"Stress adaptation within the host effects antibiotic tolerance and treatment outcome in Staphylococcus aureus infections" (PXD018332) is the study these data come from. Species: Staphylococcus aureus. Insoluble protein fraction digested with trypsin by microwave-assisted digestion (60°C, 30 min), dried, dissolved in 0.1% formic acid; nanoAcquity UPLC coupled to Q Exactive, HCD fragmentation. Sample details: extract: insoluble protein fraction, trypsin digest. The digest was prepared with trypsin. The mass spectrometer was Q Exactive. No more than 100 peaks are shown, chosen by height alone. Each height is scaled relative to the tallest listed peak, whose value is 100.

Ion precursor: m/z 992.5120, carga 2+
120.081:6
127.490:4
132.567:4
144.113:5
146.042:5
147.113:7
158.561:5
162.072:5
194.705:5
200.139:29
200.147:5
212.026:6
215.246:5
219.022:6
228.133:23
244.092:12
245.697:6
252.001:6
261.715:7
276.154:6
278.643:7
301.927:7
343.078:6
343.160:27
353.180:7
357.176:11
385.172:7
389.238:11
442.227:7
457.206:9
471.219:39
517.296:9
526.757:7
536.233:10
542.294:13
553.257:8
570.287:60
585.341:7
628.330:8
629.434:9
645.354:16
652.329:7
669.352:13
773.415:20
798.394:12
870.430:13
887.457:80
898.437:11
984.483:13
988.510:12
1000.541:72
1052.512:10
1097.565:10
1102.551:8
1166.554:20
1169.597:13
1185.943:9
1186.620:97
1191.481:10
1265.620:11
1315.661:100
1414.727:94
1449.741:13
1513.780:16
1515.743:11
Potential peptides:
#1 NIDQVVEWLNQQQIEK, probability 99%
PTMs: none; Monoisotopic mass: 1983.0062 Da; Precursor error: +1.7 ppm; Matched intensity: 74%; Bond coverage: 14 of 15; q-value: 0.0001; Source protein: Type II pantothenate kinase (coaW, Q99SC8); Protein's organism: Staphylococcus aureus; Precursor neutral mass: 1983.009 Da; Order not shown by the fragments: N1-I2
Peak labels:
- 147.113: y1
- 200.139: a2
- 228.133: b2
- 244.092: int DQ
- 276.154: y2
- 343.160: b3
- 357.176: int IDQ
- 389.238: y3
- 442.227: int DQVV
- 471.219: b4
- 517.296: y4
- 542.294: a5
- 553.257: b5-NH3
- 570.287: b5
- 628.330: y5-NH3
- 645.354: y5
- 652.329: b6-NH3
- 669.352: b6
- 773.415: y6
- 798.394: b7
- 870.430: y7-NH3
- 887.457: y7
- 984.483: b8
- 1000.541: y8
- 1097.565: b9
- 1169.597: y9-NH3
- 1186.620: y9
- 1315.661: y10
- 1414.727: y11